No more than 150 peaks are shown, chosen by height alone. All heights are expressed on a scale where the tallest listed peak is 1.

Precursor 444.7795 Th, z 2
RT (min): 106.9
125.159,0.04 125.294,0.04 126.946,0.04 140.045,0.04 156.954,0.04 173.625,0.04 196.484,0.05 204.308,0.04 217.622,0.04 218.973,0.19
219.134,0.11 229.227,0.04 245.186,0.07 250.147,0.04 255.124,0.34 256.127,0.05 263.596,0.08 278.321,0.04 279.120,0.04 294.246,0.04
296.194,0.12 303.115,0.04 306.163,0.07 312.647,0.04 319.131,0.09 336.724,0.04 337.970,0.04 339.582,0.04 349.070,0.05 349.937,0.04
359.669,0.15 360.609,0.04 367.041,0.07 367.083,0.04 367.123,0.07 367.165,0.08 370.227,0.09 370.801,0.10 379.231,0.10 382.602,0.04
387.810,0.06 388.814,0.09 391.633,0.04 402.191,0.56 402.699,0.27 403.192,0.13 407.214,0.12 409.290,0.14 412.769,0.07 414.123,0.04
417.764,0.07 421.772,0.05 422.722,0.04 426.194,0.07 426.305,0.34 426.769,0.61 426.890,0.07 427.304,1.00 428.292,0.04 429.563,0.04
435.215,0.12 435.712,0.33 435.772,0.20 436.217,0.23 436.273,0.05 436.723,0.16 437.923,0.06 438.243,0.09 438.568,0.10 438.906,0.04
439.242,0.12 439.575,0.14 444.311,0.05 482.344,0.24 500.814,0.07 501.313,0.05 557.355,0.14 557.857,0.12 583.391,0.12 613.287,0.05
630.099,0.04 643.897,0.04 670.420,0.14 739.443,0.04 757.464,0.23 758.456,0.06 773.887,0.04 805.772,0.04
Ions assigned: y(2) (219.134), y(3) (306.163), y(4) (407.214), b(4) (482.344), b(5) (583.391), b(6) (670.420), b(7) (757.464), b(7)(2+) (379.231), b(7)-18 (739.443), b(7)-18(2+) (370.227), parent-18(2+) (435.772), parent-18(2+) iso1 (436.273)
Interpretation: VRLITSSL
Confidence in the match: strong
Calculated monoisotopic mass: 887.5440 Da
Error: +0.5 ppm
Backbone bonds with an ion: 4 of 7
Neutral mass: 887.544 Da

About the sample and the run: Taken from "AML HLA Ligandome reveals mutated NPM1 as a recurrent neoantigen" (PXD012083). The sample originates from Homo sapiens. Conditions of this sample: material: peripheral blood mononuclear cells; clinical group: acute myeloid leukemia; extract: HLA-bound peptides (immunoprecipitation). Keep in mind that nobody digested this sample with a protease before measuring it. The data were collected using CID fragmentation.